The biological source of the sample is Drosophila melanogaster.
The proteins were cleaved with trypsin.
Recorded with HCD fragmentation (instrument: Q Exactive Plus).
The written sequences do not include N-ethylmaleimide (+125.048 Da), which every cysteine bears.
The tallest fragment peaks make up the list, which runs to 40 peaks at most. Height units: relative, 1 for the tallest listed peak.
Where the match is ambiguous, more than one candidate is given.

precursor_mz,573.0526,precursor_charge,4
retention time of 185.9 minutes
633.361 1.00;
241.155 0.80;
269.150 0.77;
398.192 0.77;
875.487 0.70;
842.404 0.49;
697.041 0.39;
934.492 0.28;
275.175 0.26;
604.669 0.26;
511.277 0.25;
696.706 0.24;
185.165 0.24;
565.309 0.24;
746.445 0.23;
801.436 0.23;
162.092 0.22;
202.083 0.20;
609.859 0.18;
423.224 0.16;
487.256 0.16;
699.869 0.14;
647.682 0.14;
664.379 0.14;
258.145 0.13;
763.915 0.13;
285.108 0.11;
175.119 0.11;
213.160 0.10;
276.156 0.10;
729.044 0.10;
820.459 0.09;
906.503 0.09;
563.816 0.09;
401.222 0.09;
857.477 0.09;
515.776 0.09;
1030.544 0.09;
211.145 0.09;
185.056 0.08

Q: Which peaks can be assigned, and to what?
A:
697.041 y18^3 isotope
604.669 y16^3
696.706 y18^3
565.309 y5
801.436 y7
202.083 b2
699.869 y12^2
647.682 y17^3
664.379 y6
763.915 y13^2
175.119 y1
820.459 y14^2
906.503 y16^2
401.222 y7^2
185.056 b2-NH3

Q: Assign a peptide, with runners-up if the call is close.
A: SNFETALKDFVHVHVGVYAR
How sure: 0.99

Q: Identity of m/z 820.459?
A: The annotation at m/z 820.459 is y14^2, which stands for the last 14 residues (LKDFVHVHVGVYAR), charge 2+.

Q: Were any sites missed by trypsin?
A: Yes: after K8 (1 in all).